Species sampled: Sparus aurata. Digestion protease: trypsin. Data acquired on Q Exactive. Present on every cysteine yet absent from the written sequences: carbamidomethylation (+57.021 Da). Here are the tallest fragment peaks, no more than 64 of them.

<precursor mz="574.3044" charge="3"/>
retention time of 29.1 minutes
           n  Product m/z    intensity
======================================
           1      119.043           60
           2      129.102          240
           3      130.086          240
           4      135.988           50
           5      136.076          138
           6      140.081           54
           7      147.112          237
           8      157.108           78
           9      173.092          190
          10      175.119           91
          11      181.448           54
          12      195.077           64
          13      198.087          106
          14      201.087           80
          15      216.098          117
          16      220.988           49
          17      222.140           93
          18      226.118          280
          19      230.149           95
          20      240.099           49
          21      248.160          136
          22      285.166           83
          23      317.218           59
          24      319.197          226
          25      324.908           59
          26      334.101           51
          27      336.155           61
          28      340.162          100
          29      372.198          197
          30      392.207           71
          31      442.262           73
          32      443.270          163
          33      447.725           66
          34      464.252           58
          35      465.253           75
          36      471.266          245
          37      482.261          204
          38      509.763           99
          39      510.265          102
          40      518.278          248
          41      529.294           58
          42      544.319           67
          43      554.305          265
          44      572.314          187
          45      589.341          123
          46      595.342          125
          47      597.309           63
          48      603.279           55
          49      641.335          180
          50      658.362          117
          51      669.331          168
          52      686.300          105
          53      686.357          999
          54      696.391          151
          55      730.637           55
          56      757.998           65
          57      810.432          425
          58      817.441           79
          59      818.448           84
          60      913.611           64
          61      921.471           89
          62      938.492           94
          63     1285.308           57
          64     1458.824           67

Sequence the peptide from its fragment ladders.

From precursor m/z 574.3044 and charge 3+, the neutral mass comes to 1719.891 Da.

y-ion ladder, read starting at the C-terminus, from H2O plus a proton (19.018):
y1 147.112: +128.094 = K
y2 248.160: +101.048 = T
y3 319.197: +71.037 = A
y4 482.261: +163.064 = Y
y5 595.342: +113.081 = L/I
y6 696.391: +101.049 = T
y7 810.432: +114.041 = N
y8 938.492: +128.060 = Q
What is left from the last y ion to MH+: 782.41 = a stretch of undetermined residues

The b-ion series, read from the N-terminus, with a start of 1.007 (one proton):
b2 285.166: +284.159 = a gap that could be Q + R
b3 372.198: +87.032 = S
b4 471.266: +99.068 = V
b5 572.314: +101.048 = T
b6 686.357: +114.043 = N

b 686.357 plus y 938.492 differs from the neutral mass plus two protons by 97.06 = P

Together the steps give {284.159}SVTNPQNTLYATK, with each open stretch written as its mass. L is written for L/I.

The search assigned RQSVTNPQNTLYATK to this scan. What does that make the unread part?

284.159: RQ, 284.160 by calculation
Its calculated mass is 1719.890 Da, and the precursor gives 1719.891.

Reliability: 99%
What each peak is: y1 at 147.112; y2 at 248.160; y3 at 319.197; y4 at 482.261; y5 at 595.342; y6 at 696.391; y7 at 810.432; y8 at 938.492; y9^2+ at 518.278; b2 at 285.166; b3 at 372.198; b4 at 471.266; b5 at 572.314; b6 at 686.357; b7^2+ at 392.207; y1-H2O at 129.102; y1-NH3 at 130.086; y2-H2O at 230.149; y4-H2O at 464.252; y8-NH3 at 921.471; y9-NH3^2+ at 509.763; b5-H2O at 554.305; b6-NH3 at 669.331; b8-NH3^2+ at 447.725; a4 at 443.270; a5 at 544.319; a6 at 658.362; int(AT) at 173.092; int(QS-H2O) at 198.087; int(QS) at 216.098; int(PQ) at 226.118; int(YAT) at 336.155; int(NPQ) at 340.162; immonium Y at 136.076; y9-NH3^2+ M+1 at 510.265